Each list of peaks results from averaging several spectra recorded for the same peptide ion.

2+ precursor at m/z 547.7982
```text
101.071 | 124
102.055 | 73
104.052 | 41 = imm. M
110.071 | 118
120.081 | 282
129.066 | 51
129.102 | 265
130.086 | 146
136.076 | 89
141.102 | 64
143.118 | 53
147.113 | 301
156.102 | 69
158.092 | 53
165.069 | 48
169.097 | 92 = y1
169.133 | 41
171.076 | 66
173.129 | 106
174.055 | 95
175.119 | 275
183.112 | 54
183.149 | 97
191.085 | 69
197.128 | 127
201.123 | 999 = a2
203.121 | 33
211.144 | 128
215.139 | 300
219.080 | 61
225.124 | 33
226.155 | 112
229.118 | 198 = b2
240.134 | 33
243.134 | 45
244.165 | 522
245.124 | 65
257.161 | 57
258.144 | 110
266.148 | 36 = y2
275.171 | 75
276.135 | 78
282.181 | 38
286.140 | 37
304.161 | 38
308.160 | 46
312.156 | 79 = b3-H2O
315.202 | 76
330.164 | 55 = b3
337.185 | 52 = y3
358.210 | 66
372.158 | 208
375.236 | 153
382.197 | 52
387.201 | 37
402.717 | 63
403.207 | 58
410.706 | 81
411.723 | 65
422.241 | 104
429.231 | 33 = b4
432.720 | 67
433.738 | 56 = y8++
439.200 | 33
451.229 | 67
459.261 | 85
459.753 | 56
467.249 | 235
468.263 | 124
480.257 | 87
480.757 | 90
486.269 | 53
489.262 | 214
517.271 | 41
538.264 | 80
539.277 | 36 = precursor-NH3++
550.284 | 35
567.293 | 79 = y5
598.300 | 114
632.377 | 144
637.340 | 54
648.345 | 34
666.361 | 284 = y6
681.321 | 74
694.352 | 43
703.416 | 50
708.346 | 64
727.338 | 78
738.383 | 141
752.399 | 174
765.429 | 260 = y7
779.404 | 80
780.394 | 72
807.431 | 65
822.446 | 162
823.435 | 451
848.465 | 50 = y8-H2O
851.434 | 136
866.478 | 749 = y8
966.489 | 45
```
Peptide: DITVVMVAPK + a sodium ion in place of a proton (+21.982 Da) (site open) [firm]
Protein match: Ketol-acid reductoisomerase (NADP(+)) (ilvC, P05793)
Organism: Escherichia coli

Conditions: This one is from Escherichia coli. The fragmentation method was HCD.